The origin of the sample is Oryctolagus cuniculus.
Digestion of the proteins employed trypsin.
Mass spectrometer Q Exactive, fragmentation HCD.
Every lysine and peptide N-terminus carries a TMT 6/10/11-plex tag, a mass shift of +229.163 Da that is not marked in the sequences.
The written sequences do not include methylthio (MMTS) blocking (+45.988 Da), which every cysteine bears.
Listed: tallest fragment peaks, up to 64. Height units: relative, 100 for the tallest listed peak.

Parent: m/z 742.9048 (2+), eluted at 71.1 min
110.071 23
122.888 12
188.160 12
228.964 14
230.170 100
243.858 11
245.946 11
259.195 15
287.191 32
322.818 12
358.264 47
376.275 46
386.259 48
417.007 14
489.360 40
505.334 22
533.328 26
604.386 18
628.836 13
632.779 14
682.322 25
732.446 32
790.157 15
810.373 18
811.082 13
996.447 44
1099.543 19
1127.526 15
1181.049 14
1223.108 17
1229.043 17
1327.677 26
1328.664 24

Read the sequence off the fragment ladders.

Precursor neutral mass is 1483.795 Da (m/z 742.9048, charge state 2+).

y ladder, read from the C-terminal end, beginning with water plus a proton (19.018):
y1 376.275: +357.257 = K(+229.16)
y2 489.360: +113.085 = L/I
y3 604.386: +115.026 = D
y ion 732.446: +128.060 = a gap that could be Q, or A + G
y ion 1099.543: +367.097 = a gap (residues unknown)
Last y ion to whole peptide (MH+): 385.26 = a gap that could be R, or G + V, after taking off the terminal +229.16

b ladder from the N-terminus, baseline proton = 1.007:
b1 287.191: +286.184 = G with the terminal +229.16
b2 386.259: +99.068 = V
b3 533.328: +147.069 = F
b4 682.322: +148.994 = C(+45.99)
b ion 996.447: +314.125 = a gap that could be Q + W
The last b ion falls 470.34 short of MH+ minus water, which corresponds to a gap that could be K(+229.16) + L/I

Between the cleavages of b 682.322 and y 732.446, by the precursor mass: 71.04 = A

The steps fix GVFCA[128.060 Da]DLK, where a mass stands for residues that they leave open. L stands for leucine or isoleucine, which have the same mass.

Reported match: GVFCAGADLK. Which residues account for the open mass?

128.060 = GA (calculated 128.059)
The whole peptide comes to 1483.793 Da, against 1483.795 measured.

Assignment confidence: 99%
Ion assignments:
230.170	intact tag
259.195	a1
287.191	b1
358.264	a2
376.275	y1
386.259	b2
489.360	y2
505.334	a3
533.328	b3
604.386	y3
682.322	b4
732.446	y5
996.447	b8
1099.543	y8